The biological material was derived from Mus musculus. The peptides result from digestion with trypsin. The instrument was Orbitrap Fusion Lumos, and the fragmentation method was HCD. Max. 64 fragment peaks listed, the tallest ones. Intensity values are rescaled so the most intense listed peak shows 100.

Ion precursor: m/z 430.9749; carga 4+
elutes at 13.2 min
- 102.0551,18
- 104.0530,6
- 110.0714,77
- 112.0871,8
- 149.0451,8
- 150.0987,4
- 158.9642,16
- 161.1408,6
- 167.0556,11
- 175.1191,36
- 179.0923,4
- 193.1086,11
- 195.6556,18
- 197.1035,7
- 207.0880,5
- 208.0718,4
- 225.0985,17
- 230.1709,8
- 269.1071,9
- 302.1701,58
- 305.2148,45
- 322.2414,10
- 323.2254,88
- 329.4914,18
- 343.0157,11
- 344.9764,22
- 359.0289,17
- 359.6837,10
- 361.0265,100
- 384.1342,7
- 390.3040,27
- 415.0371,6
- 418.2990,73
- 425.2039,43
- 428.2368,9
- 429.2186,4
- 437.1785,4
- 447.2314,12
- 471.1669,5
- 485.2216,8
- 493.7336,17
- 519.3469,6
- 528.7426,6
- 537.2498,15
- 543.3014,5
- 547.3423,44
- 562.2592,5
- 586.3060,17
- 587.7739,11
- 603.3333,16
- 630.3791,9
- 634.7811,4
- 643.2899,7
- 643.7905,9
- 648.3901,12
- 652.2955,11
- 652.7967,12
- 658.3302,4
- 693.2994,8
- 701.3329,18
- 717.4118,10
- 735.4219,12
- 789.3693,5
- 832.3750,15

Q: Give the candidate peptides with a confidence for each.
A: (+304.21)-IETSHMDGTNRR (prob. 0.99)

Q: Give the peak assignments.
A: 175.1191 = y1, 603.3333 = y5, 302.1701 = y5²⁺, 359.6837 = y6²⁺, 425.2039 = y7²⁺, 493.7336 = y8²⁺, 329.4914 = y8³⁺, 537.2498 = y9²⁺, 587.7739 = y10²⁺, 652.2955 = y11²⁺, 418.2990 = b1, 547.3423 = b2, 648.3901 = b3, 735.4219 = b4, 428.2368 = y3-NH3, 586.3060 = y5-NH3, 701.3329 = y6-NH3, 832.3750 = y7-NH3, 485.2216 = y8-NH3²⁺, 643.2899 = y11-H2O²⁺, 630.3791 = b3-H2O, 717.4118 = b4-H2O, 390.3040 = a1, 519.3469 = a2, 197.1035 = SH-CO internal, 207.0880 = SH-H2O internal, 225.0985 = SH internal, 269.1071 = HM internal, 384.1342 = HMD internal, 429.2186 = GTNR internal, 471.1669 = SHMD internal, 102.0551 = imm. E, 104.0530 = imm. M, 110.0714 = imm. H, 112.0871 = imm. R-NH3, 305.2148 = cleaved tag, 643.7905 = y11-H2O²⁺ 13C, 652.7967 = y11²⁺ 13C

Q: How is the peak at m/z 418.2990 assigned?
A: The ion b1 accounts for m/z 418.2990: the first residue (I), charge 1+.

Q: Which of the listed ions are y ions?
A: y1, y5, y6, y7, y8, y9, y10 and y11.

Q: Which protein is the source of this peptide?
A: Nidogen-1 (Nid1, P10493), residues 1088 to 1099.

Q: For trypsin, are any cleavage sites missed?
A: The chain stayed uncut after R11, which makes 1.